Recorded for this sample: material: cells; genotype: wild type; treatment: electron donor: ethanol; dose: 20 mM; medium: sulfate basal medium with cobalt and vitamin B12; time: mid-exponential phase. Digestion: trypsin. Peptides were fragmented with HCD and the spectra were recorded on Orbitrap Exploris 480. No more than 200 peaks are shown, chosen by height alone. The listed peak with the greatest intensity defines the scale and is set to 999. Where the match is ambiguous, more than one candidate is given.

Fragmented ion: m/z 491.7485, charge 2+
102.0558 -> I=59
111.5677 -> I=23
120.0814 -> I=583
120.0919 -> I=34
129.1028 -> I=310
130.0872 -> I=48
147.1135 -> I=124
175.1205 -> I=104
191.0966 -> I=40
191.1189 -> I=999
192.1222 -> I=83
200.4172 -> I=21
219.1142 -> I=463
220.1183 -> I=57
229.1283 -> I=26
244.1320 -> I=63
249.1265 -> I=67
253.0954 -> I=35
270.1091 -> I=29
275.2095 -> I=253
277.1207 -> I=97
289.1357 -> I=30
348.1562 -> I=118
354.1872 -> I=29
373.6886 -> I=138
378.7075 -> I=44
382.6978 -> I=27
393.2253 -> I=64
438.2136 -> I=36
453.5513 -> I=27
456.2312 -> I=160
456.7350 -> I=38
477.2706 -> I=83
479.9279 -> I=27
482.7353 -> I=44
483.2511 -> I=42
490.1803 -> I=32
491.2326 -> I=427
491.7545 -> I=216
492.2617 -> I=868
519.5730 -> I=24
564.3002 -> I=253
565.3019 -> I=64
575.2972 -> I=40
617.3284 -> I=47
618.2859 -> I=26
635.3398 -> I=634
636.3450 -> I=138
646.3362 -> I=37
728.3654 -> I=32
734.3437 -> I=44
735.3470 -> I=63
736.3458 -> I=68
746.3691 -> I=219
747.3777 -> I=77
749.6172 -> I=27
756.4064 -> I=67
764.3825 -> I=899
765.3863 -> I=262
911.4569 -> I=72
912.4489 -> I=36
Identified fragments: y1 +K (147.1135) | y2 +K (275.2095) | y4 +SD (477.2706) | y5 +S (564.3002) | y6 +A (635.3398) | y7 +E (764.3825) | y7 2+ (382.6978) | y8 +F (911.4569) | y8 2+ (456.2312) | b2 +AF (219.1142) | b3 +E (348.1562) | y1-H2O (129.1028) | y1-NH3 (130.0872) | y6-H2O (617.3284) | y7-H2O (746.3691) | y7-H2O 2+ (373.6886) | a2 (191.1189) | int DK (244.1320) | int FE-CO (249.1265) | int FE (277.1207) | E immonium (102.0558) | F immonium (120.0814) | a2 iso1 (192.1222) | b2 iso1 (220.1183) | y8 2+ iso1 (456.7350) | y5 iso1 (565.3019) | y6 iso1 (636.3450) | y7-H2O iso1 (747.3777) | y7 iso1 (765.3863)
Peptide call: AFEASSDKK (0.99)
Modified residues: none; Molecular formula: C42H67N11O16; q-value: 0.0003; Cleavage: one end was not made by the enzyme